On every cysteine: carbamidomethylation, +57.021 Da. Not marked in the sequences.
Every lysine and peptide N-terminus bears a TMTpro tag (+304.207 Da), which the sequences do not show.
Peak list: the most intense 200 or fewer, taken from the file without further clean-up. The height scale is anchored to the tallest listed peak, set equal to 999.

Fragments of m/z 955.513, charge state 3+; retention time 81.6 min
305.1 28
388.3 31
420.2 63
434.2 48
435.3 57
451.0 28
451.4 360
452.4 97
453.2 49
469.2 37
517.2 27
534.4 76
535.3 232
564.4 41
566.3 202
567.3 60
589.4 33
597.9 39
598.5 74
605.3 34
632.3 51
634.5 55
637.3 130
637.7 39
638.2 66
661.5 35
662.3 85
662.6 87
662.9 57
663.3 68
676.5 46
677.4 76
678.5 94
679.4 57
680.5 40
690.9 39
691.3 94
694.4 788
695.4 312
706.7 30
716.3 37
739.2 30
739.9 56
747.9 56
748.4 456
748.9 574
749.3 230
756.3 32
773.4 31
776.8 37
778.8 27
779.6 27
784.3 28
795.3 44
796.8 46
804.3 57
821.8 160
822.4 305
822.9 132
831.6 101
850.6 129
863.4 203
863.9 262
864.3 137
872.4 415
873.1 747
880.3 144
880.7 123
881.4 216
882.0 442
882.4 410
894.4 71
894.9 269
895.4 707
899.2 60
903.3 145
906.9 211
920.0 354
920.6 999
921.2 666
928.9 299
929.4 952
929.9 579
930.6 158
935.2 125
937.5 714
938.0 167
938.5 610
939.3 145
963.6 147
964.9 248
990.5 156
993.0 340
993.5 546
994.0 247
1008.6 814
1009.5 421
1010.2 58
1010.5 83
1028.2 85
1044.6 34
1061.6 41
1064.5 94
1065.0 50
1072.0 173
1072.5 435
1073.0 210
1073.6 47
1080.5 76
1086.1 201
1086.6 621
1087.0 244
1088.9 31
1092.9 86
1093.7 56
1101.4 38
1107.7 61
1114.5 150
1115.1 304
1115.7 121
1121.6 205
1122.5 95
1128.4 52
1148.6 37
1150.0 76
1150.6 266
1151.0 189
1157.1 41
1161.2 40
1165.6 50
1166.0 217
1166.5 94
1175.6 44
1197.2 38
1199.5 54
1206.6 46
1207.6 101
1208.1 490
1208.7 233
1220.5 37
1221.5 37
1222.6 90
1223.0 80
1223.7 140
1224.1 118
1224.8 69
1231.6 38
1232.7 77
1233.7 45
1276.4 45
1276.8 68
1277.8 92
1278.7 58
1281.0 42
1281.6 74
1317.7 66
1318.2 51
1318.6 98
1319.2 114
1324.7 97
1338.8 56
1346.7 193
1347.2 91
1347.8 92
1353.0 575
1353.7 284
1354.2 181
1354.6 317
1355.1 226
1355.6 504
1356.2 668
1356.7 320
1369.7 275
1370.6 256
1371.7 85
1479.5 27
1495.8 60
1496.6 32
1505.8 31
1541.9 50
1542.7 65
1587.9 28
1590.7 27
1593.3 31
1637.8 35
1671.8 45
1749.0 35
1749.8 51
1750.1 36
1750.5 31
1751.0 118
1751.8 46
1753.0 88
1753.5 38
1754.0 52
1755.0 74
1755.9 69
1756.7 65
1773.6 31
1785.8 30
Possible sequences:
1) DDKLNEGDFTIAGWGADK (almost certain)
Mods: only the fixed ones
Chemical formula: C109[13C]21H201N25[15N]6O40
Share of listed intensity explained: 33%
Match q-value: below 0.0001
Protein match: Trypsin-like protease (KY5_1984c, A0A291Q5W9)
Position in protein: 156-173
Species: Streptomyces formicae
Precursor neutral mass: 2863.517 Da
Fragment matches:
451.4 → y1
566.3 → y2
637.3 → y3
694.4 → y4
880.3 → y5
937.5 → y6
1008.6 → y7
1121.6 → y8
1222.6 → y9
1369.7 → y10
1541.9 → y12
1166.0 → y16++
420.2 → b1
535.3 → b2
662.6 → b6++
1495.8 → b8
748.9 → b8++
822.4 → b9++
872.4 → b10++
929.4 → b11++
964.9 → b12++
993.5 → b13++
1086.6 → b14++
1115.1 → b15++
1150.6 → b16++
1208.1 → b17++
990.5 → y7-H2O
452.4 → y1 M+1
567.3 → y2 M+1
695.4 → y4 M+1
1009.5 → y7 M+1
1122.5 → y8 M+1
1370.6 → y10 M+1
1496.6 → b8 M+1

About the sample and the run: Species of origin: Streptomyces formicae. The sample: material: whole-cell biomass; medium: SFM agar; time: 5 days growth. Proteins were digested with trypsin. These are CID spectra acquired on Orbitrap Eclipse. Fragment tolerance: 0.5 m/z.